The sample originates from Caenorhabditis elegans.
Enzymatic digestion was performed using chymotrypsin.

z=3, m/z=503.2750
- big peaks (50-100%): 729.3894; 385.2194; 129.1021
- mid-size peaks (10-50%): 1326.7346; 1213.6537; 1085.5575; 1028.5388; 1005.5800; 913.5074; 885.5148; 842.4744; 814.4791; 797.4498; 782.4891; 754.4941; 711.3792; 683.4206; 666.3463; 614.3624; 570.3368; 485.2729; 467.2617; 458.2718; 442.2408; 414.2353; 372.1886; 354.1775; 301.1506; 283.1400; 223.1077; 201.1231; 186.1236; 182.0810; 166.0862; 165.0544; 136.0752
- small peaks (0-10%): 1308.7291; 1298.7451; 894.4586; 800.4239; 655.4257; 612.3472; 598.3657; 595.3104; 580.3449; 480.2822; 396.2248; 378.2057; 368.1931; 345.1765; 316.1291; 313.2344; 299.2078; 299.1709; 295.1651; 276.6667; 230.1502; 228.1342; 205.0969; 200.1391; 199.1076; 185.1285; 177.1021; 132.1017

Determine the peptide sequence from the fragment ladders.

For the precursor at m/z 503.2750 in charge state 3+, the neutral mass is 1506.803 Da.

y fragments, read from the C-terminus, starting with one water and one proton (19.018):
y1 182.0810: +163.0632 = Y
y2 295.1651: +113.0841 = L/I
y4 480.2822: +185.1171 = a gap consistent with G + K
y5 595.3104: +115.0282 = D
y6 666.3463: +71.0359 = A
y8 894.4586: +228.1123 = a gap consistent with D + L/I, or E + V, or M + P
Difference between MH+ and the last y ion: 613.35 = a gap, left open

b ladder from the N-terminus, baseline proton = 1.007:
b(n) 385.2194: +384.2121 = a gap, left open
b(n) 614.3624: +229.1430 = a gap consistent with K + T
b(n) 729.3894: +115.0270 = D
b(n) 842.4744: +113.0850 = L/I
b(n) 913.5074: +71.0330 = A
b(n) 1028.5388: +115.0314 = D
b(n) 1085.5575: +57.0187 = G
b(n) 1213.6537: +128.0962 = K
b(n) 1326.7346: +113.0809 = L/I
(MH+ - H2O) less the final b ion: 163.07 = Y

These singly charged ions give only part of the sequence: {384.2121}{229.1430}DLADGKLY. I and L are not distinguished.

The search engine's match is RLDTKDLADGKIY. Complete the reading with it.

Gap 384.2121 -> RLD (384.212)
Gap 229.1430 -> TK (229.143)
Whole peptide: calculated 1506.804 Da, measured 1506.803.

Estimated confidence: firm, 99%
Fragment ions: Y immonium 136.0752; y1 182.0810; internal LA 185.1285; internal GK 186.1236; internal TK 230.1502; y2 295.1651; b5-17^2+ 299.1709; internal GKI 299.2078; internal DGK 301.1506; internal DTK 345.1765; b3-17 368.1931; internal ADGK 372.1886; b3 385.2194; internal DGKI 414.2353; y4 480.2822; y5 595.3104; b5 614.3624; y6 666.3463; b6-18 711.3792; b6 729.3894; a7 814.4791; b7 842.4744; a8 885.5148; y8 894.4586; b8 913.5074; b9 1028.5388; b10 1085.5575; b11 1213.6537; a12 1298.7451; b12-18 1308.7291; b12 1326.7346